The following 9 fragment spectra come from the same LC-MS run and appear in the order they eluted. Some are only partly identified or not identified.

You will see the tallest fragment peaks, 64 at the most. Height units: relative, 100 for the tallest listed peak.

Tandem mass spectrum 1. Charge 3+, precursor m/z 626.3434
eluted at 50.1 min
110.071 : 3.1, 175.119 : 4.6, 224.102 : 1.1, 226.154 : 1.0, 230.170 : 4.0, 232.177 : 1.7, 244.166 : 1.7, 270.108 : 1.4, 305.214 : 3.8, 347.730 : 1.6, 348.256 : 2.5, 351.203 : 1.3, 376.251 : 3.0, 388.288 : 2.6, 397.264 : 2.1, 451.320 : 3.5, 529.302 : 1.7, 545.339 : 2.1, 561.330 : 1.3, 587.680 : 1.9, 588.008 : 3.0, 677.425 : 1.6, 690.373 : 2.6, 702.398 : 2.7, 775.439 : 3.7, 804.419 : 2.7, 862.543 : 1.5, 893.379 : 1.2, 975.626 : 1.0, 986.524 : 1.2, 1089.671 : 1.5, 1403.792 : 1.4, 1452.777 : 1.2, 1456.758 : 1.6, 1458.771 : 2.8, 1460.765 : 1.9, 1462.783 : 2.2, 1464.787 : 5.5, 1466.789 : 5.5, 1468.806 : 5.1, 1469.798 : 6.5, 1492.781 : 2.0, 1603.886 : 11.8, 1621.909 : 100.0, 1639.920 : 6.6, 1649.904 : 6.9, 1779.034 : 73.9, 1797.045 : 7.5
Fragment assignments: 175.119 y1; 347.730 y3++; 397.264 y4++; 376.251 b1; 561.330 b3; 690.373 b4; 804.419 b5; 677.425 y3-NH3; 862.543 y5-H3PO4; 975.626 y6-H3PO4; 1089.671 y7-H3PO4; 545.339 y7-H3PO4++; 1403.792 y10-H3PO4; 702.398 y10-H3PO4++; 986.524 b7-H3PO4; 348.256 a1; 305.214 tag ion
Putative IDs:
* (+304.21)-AGQENIS(+79.97)VSK(+304.21)R (confidence 90%)
Backbone bonds with an ion: 7 of 10
Protein's organism: Rattus norvegicus
Measured neutral mass: 1876.008 Da
Order not fixed by the main ion series: G2-Q3, I6-S7, S9-K10

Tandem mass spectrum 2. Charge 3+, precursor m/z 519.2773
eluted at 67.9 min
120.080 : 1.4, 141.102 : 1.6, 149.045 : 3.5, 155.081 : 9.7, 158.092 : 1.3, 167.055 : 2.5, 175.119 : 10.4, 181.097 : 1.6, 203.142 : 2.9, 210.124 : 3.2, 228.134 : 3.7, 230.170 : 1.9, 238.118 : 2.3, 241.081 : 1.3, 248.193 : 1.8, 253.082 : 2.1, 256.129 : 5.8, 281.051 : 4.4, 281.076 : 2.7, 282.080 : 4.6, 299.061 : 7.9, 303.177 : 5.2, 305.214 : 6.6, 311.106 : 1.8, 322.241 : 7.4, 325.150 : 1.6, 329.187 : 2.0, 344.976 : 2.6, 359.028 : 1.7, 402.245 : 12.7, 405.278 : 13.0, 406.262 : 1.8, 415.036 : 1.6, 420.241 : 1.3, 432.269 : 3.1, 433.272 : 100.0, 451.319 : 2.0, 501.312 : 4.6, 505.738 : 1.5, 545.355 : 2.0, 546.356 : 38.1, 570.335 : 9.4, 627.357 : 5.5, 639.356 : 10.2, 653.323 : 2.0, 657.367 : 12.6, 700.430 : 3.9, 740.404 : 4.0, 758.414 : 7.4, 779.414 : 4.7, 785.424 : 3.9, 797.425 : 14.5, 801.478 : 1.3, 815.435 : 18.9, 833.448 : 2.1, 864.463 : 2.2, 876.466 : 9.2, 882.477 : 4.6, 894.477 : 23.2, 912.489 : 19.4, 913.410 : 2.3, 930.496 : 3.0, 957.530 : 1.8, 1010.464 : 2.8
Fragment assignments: 175.119 y1; 303.177 y2; 402.245 y3; 501.312 y4; 913.410 y8; 1010.464 y9; 505.738 y9++; 433.272 b1; 546.356 b2; 700.430 b4; 801.478 b5; 158.092 y1-NH3; 570.335 y5-H3PO4; 657.367 y6-H3PO4; 329.187 y6-H3PO4++; 758.414 y7-H3PO4; 815.435 y8-H3PO4; 912.489 y9-H3PO4; 957.530 b7-H3PO4; 405.278 a1; 155.081 internal-PG; 228.134 internal-VQ; 238.118 internal-PGT-H2O; 256.129 internal-PGT; 305.214 tag ion
Putative IDs:
* (+304.21)-QIPGTSS(+79.97)VVQR (confidence 90%)
* (+304.21)-QIPGTS(+79.97)SVVQR (confidence 10%)
These differ only in where the modification sits.
Backbone bonds with an ion: 9 of 10
Protein's organism: Rattus norvegicus
Measured neutral mass: 1554.810 Da
Order not fixed by the main ion series: S6-S7

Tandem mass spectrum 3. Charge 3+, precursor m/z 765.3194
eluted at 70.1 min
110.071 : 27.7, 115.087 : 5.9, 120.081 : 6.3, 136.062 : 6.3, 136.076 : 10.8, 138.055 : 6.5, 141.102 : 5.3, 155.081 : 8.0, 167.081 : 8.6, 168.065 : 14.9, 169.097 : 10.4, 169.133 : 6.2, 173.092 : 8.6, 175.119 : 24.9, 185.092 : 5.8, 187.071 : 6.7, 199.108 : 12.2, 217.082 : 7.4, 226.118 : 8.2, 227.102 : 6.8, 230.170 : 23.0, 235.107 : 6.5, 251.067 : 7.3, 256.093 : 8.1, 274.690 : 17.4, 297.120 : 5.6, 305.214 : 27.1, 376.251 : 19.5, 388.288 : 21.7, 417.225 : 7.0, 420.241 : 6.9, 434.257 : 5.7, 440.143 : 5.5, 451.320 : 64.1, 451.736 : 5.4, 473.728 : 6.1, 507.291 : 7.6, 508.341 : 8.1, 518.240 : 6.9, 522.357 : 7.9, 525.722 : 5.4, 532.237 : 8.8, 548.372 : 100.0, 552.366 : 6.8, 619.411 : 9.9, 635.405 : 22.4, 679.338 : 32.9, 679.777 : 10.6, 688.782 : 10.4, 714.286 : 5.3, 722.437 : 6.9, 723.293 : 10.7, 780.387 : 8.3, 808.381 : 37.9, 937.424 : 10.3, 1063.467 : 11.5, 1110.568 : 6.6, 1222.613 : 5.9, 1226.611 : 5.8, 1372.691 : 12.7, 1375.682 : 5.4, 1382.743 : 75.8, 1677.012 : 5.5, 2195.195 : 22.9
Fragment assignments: 451.320 y1; 548.372 y2; 274.690 y2++; 635.405 y3; 722.437 y4; 376.251 b1; 507.291 b2; 679.338 b4; 808.381 b5; 937.424 b6; 1063.467 b8-H3PO4; 780.387 a5; 305.214 tag ion
Putative IDs:
* (+304.21)-AMGDEES(+79.97)GES(+79.97)DSSPK(+304.21) (confidence 98%)
Backbone bonds with an ion: 9 of 14
Protein's organism: Rattus norvegicus
Measured neutral mass: 2292.936 Da
Order not fixed by the main ion series: G3-D4, S7-D11

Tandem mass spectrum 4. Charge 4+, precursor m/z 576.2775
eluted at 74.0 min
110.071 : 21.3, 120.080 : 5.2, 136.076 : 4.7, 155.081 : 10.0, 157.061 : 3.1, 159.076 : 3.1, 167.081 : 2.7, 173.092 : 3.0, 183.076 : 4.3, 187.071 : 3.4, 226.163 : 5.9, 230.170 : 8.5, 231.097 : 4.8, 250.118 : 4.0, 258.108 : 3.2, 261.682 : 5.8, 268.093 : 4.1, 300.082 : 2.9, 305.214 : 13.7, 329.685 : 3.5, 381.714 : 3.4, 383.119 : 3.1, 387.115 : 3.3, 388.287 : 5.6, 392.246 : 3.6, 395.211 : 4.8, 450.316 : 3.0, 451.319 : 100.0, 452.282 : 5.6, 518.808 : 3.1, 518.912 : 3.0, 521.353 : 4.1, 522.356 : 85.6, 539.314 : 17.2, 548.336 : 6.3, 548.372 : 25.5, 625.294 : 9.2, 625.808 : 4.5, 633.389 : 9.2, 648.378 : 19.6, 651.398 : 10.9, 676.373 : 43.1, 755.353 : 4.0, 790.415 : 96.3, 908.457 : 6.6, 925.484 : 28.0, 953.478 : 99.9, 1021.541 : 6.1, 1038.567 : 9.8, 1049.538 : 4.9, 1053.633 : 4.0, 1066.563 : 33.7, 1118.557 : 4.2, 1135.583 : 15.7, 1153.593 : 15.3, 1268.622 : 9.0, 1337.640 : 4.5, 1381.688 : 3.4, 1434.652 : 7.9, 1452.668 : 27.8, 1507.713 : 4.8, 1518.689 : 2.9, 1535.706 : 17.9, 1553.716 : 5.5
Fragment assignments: 451.319 y1; 226.163 y1++; 522.356 y2; 261.682 y2++; 651.398 y3; 452.282 b1; 539.314 b2; 676.373 b3; 790.415 b4; 953.478 b5; 1066.563 b6; 1153.593 b7; 1268.622 b8; 633.389 y3-H2O; 329.685 b3-H2O++; 1049.538 b6-NH3; 1135.583 b7-H2O; 625.808 b8-H2O++; 1337.640 b9-H3PO4; 1452.668 b10-H3PO4; 1553.716 b11-H3PO4; 648.378 a3; 925.484 a5; 1038.567 a6; 231.097 internal-TE; 110.071 H immonium; 120.080 F immonium; 136.076 Y immonium; 305.214 tag ion
Putative IDs:
* (+304.21)-FSHNYLSDS(+79.97)DTEAK(+304.21) (confidence 85%)
* (+304.21)-FSHNYLS(+79.97)DSDTEAK(+304.21) (confidence 5%)
* (+304.21)-FSHNYLSDSDT(+79.97)EAK(+304.21) (confidence 5%)
These differ only in where the modification sits.
Backbone bonds with an ion: 11 of 13
Measured neutral mass: 2301.081 Da
Order not fixed by the main ion series: S9-T11

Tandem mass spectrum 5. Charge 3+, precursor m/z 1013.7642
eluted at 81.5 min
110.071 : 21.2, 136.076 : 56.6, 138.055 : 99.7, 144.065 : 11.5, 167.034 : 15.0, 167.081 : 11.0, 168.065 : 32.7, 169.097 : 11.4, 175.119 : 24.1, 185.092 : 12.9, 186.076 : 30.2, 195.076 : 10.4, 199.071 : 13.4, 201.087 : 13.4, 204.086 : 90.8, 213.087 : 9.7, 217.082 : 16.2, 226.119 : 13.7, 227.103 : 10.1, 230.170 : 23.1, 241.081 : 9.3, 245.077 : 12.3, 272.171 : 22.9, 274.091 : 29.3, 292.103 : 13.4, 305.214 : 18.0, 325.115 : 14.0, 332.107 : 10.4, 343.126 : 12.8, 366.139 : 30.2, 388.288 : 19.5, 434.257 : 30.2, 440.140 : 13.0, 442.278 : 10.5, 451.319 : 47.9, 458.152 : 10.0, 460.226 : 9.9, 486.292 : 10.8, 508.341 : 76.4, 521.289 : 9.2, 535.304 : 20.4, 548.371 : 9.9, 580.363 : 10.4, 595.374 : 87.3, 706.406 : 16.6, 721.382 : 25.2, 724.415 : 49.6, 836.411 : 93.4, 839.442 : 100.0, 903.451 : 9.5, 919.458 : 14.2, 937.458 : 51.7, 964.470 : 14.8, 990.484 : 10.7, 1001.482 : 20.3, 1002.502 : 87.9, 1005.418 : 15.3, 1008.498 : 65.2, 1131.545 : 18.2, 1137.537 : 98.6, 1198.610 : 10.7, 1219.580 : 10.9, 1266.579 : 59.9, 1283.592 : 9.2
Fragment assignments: 451.319 y1; 508.341 y2; 595.374 y3; 724.415 y4; 839.442 y5; 1002.502 y6; 1131.545 y7; 434.257 b1; 535.304 b2; 721.382 b3; 836.411 b4; 937.458 b5; 1008.498 b6; 1137.537 b7; 1266.579 b8; 706.406 y4-H2O; 990.484 b6-H2O; 199.071 internal-DT-H2O; 201.087 internal-AE; 217.082 internal-DT; 245.077 internal-ED; 332.107 internal-DSE; 136.076 Y immonium; 305.214 tag ion
Putative IDs:
* (+304.21)-ETWDTAEEDS(+79.97)GTDSEYDESGK(+304.21) (confidence 40%)
* (+304.21)-ETWDTAEEDSGTDS(+79.97)EYDESGK(+304.21) (confidence 35%)
* (+304.21)-ETWDTAEEDSGT(+79.97)DSEYDESGK(+304.21) (confidence 25%)
These differ only in where the modification sits.
Protein's organism: Rattus norvegicus
Measured neutral mass: 3038.271 Da

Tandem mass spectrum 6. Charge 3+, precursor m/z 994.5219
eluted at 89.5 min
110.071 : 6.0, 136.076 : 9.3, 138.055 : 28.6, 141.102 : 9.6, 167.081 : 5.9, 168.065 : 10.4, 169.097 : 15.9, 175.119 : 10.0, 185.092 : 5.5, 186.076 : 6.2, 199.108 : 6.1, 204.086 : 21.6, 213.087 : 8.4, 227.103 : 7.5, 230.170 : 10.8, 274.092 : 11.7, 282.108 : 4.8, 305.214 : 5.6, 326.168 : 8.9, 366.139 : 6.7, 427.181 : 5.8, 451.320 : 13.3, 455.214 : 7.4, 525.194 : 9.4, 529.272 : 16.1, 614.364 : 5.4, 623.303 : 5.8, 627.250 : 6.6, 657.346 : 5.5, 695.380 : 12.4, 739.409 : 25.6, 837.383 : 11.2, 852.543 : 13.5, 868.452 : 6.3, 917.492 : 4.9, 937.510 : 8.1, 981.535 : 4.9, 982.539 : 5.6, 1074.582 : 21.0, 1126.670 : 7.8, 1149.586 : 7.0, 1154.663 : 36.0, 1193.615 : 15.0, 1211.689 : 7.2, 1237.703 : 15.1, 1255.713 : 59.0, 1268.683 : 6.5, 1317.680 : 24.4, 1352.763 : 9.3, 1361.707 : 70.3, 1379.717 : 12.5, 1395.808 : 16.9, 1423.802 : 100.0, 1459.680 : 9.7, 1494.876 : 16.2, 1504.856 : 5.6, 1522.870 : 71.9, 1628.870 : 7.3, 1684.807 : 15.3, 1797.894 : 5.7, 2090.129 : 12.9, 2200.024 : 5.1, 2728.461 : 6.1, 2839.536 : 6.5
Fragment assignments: 175.119 y1; 627.250 y5; 837.383 y7; 1459.680 y13; 852.543 b2; 1154.663 b5; 1255.713 b6; 1352.763 b7; 1423.802 b8; 1522.870 b9; 529.272 y5-H3PO4; 739.409 y7-H3PO4; 868.452 y8-H3PO4; 981.535 y9-H3PO4; 1193.615 y11-H3PO4; 1361.707 y13-H3PO4; 1628.870 y16-H3PO4; 1237.703 b6-H2O; 1504.856 b9-H2O; 1126.670 a5; 1395.808 a8; 1494.876 a9; 141.102 internal-PA-CO; 167.081 internal-PS-H2O; 169.097 internal-PA; 185.092 internal-PS; 199.108 internal-TP; 213.087 internal-PD; 227.103 internal-EP; 326.168 internal-PDL; 455.214 internal-PDLE; 623.303 internal-PAPDLE; 305.214 tag ion; 982.539 y9-H3PO4 iso1
Putative IDs:
* (+304.21)-K(+304.21)DSSQTPAVPAPDLEPIPSTS(+79.97)R (confidence 40%)
* (+304.21)-K(+304.21)DSSQTPAVPAPDLEPIPS(+79.97)TSR (confidence 35%)
* (+304.21)-K(+304.21)DSSQTPAVPAPDLEPIPST(+79.97)SR (confidence 25%)
These differ only in where the modification sits.
Protein's organism: Rattus norvegicus
Measured neutral mass: 2980.544 Da

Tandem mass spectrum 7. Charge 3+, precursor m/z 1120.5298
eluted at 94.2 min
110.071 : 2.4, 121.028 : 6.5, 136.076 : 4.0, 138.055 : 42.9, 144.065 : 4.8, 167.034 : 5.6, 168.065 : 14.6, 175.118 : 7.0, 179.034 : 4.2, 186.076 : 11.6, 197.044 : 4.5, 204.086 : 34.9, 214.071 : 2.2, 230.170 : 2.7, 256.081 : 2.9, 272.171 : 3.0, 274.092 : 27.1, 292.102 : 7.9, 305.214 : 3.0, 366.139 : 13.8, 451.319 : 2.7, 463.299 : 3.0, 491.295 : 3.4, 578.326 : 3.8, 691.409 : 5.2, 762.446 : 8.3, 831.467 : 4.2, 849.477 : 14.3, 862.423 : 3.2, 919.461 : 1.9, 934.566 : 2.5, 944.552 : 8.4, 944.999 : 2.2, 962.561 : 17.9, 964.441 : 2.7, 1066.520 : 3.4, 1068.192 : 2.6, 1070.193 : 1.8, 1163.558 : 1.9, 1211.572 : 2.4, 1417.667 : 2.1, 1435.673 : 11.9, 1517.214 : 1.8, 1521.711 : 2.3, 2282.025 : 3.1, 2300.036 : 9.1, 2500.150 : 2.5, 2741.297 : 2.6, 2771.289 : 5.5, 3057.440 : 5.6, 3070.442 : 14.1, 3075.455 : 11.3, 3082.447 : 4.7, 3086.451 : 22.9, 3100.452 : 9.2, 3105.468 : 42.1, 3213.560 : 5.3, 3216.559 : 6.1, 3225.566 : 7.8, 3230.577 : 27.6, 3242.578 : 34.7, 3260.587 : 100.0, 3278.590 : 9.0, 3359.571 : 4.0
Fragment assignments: 175.118 y1; 491.295 b1; 578.326 b2; 691.409 b3; 762.446 b4; 849.477 b5; 962.561 b6; 964.441 y9-H3PO4; 1435.673 y14-H3PO4; 2300.036 y23-H3PO4; 2500.150 y25-H3PO4; 2771.289 y28-H3PO4; 831.467 b5-H2O; 944.552 b6-H2O; 463.299 a1; 934.566 a6; 3359.571 p; 136.076 Y immonium; 305.214 tag ion
Putative IDs:
* (+304.21)-WSLASLPSSGYGTNTPSSTVSSSSSS(+79.97)RER (confidence 15%)
* (+304.21)-WSLASLPSSGYGTNTPSSTVSSSSS(+79.97)SRER (confidence 15%)
* (+304.21)-WSLASLPSSGYGTNTPSSTVSSSS(+79.97)SSRER (confidence 15%)
* (+304.21)-WSLASLPSSGYGTNTPSSTVSSS(+79.97)SSSRER (confidence 10%)
These differ only in where the modification sits.
Measured neutral mass: 3358.568 Da

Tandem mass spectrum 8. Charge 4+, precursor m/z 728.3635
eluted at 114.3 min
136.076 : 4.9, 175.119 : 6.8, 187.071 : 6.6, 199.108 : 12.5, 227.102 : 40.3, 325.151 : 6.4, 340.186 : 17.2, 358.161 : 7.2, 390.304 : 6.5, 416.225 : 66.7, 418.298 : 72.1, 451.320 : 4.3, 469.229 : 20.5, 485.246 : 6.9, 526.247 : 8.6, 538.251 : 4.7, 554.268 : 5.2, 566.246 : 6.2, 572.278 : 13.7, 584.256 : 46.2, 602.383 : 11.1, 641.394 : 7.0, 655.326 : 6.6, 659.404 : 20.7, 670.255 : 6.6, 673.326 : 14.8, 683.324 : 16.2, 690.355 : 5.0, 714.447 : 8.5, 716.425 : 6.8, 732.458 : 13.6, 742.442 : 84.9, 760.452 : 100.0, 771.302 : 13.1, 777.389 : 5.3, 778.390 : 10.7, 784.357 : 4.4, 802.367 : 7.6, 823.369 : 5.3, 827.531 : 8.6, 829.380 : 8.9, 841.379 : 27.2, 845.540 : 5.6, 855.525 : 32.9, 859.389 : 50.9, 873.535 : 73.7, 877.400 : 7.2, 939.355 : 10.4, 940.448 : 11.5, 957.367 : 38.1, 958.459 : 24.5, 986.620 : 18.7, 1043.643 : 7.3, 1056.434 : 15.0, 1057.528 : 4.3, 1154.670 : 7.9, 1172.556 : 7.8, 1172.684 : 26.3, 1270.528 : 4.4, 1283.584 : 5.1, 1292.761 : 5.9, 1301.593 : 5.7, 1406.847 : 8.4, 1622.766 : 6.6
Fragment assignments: 175.119 y1; 416.225 y4; 670.255 y6; 771.302 y7; 957.367 y9; 1056.434 y10; 1270.528 y12; 418.298 b1; 602.383 b3; 659.404 b4; 760.452 b5; 873.535 b6; 986.620 b7; 1043.643 b8; 1172.684 b9; 485.246 y5-H3PO4; 572.278 y6-H3PO4; 673.326 y7-H3PO4; 802.367 y8-H3PO4; 859.389 y9-H3PO4; 939.355 y9-H2O; 958.459 y10-H3PO4; 1057.528 y11-H3PO4; 1172.556 y12-H3PO4; 1301.593 y13-H3PO4; 641.394 b4-H2O; 742.442 b5-H2O; 855.525 b6-H2O; 1154.670 b9-H2O; 390.304 a1; 732.458 a5; 845.540 a6; 187.071 internal-GE; 199.108 internal-EP-CO; 227.102 internal-EP; 340.186 internal-PEL; 358.161 internal-LED; 469.229 internal-EPEL; 584.256 internal-PELED; 683.324 internal-PELEDV
Putative IDs:
* (+304.21)-LPSGTLIGEPELEDVVGETSS(+79.97)PGSR (confidence 95%)
Backbone bonds with an ion: 15 of 24
Protein's organism: Rattus norvegicus
Measured neutral mass: 2909.425 Da
Order not fixed by the main ion series: P2-S3, P10-E13, D14-V15, G17-E18, S20-S21, P22-S24

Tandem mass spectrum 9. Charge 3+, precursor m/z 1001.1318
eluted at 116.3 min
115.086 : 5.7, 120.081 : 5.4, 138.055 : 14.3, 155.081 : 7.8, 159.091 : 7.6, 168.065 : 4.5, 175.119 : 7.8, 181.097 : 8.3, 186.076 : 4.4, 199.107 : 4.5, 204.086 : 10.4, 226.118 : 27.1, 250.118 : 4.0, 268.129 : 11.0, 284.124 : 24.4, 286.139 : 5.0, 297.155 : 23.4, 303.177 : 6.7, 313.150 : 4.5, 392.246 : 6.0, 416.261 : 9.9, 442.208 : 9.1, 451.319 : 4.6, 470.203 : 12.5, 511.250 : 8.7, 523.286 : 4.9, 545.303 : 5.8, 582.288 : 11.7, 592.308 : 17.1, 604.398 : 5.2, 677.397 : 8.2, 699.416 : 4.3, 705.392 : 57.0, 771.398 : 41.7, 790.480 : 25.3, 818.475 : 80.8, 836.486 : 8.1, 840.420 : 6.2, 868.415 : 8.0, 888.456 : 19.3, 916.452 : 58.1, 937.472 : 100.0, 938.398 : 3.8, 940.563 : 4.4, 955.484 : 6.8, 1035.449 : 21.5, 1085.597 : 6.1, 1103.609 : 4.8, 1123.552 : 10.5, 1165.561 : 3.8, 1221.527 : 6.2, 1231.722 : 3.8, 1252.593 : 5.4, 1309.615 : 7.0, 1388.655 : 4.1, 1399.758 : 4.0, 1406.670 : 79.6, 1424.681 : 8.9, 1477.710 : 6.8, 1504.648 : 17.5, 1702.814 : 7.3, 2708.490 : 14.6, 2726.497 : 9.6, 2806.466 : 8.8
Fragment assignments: 175.119 y1; 303.177 y3; 416.261 y4; 545.303 y5; 771.398 y7; 938.398 y8; 1035.449 y9; 1221.527 y10; 1504.648 y13; 392.246 b1; 523.286 b2; 916.452 b5; 840.420 y8-H3PO4; 937.472 y9-H3PO4; 1123.552 y10-H3PO4; 1252.593 y11-H3PO4; 1309.615 y12-H3PO4; 1406.670 y13-H3PO4; 1477.710 y14-H3PO4; 1702.814 y16-H3PO4; 592.308 b3-H3PO4; 705.392 b4-H3PO4; 818.475 b5-H3PO4; 1103.609 b8-H3PO4; 1399.758 b11-H3PO4; 888.456 a5; 155.081 internal-PG; 181.097 internal-PT-H2O; 199.107 internal-PT; 226.118 internal-PQ; 268.129 internal-PTS-H2O; 284.124 internal-PGE; 286.139 internal-PTS; 297.155 internal-PQA; 313.150 internal-SPQ; 470.203 internal-PGEW; 511.250 internal-PTSPQ; 582.288 internal-PTSPQA; 159.091 W immonium
Putative IDs:
* (+304.21)-SMS(+79.97)LIPTSPQAPGEWPS(+79.97)PEELGAR (confidence 99%)
Backbone bonds with an ion: 12 of 23
Protein's organism: Rattus norvegicus
Measured neutral mass: 3000.374 Da
Order not fixed by the main ion series: S3-I5, P6-A11, P12-E14, P18-E19, G22-A23

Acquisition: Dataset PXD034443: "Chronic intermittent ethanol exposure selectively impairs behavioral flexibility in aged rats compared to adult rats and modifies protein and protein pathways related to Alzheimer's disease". Sampled organism(s): Rattus norvegicus. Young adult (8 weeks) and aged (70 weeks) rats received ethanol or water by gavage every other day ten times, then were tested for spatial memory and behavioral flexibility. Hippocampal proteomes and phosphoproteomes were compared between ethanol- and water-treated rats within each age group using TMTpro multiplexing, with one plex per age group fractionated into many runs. The sample: material: hippocampus; time: young adult (8 weeks old at start); extract: phosphopeptide enrichment; tmt mix: ethanol gavage and water gavage rats; fraction: 3. The digestion used trypsin. The instrument was Q Exactive HF.